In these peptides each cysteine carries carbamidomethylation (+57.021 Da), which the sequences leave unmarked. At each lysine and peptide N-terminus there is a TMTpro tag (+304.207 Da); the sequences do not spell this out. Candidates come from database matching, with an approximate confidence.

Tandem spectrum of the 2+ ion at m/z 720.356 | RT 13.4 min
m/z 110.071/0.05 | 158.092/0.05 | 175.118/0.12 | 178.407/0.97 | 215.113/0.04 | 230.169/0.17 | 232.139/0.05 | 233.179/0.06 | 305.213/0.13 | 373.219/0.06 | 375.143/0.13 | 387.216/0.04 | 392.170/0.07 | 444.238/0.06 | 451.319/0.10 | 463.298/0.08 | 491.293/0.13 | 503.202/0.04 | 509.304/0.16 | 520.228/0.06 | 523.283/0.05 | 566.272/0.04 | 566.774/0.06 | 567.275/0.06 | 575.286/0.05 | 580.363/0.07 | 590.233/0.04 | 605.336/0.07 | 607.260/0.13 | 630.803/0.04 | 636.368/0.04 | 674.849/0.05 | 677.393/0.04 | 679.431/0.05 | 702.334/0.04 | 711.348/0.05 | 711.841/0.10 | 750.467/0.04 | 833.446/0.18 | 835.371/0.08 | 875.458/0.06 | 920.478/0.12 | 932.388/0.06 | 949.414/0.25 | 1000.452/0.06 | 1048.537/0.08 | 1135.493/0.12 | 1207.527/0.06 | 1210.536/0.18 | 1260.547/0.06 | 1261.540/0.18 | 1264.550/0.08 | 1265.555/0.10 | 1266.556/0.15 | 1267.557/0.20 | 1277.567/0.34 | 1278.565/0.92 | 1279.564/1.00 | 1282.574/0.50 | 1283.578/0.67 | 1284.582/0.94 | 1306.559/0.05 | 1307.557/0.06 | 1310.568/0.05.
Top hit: WNDISQCGR
How sure: almost certain
Calculated mass: 1438.6948 Da | Matched intensity: 21% | Backbone bonds with an ion: 7 of 8 | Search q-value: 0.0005 | Taxon: Homo sapiens | Order not fixed by the main ion series: D3-I4
Annotation: y1 = 175.118, y2 = 232.139, y3 = 392.170, y4 = 520.228, y5 = 607.260, y7 = 835.371, y8 = 949.414, b1 = 491.293, b2 = 605.336, b4 = 833.446, b5 = 920.478, b6 = 1048.537, y1-NH3 = 158.092, y2-NH3 = 215.113, y3-NH3 = 375.143, y4-NH3 = 503.202, y5-NH3 = 590.233, y6-H2O = 702.334, y8-NH3 = 932.388, a1 = 463.298, precursor-H2O²⁺ = 711.348, precursor-NH3²⁺ = 711.841, cleaved tag = 305.213

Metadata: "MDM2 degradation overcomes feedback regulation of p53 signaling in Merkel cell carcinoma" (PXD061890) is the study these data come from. The sample was sourced from Homo sapiens. Peptides were generated by digestion with trypsin. The mass spectrometer used was Orbitrap Fusion Lumos, with HCD as the fragmentation method.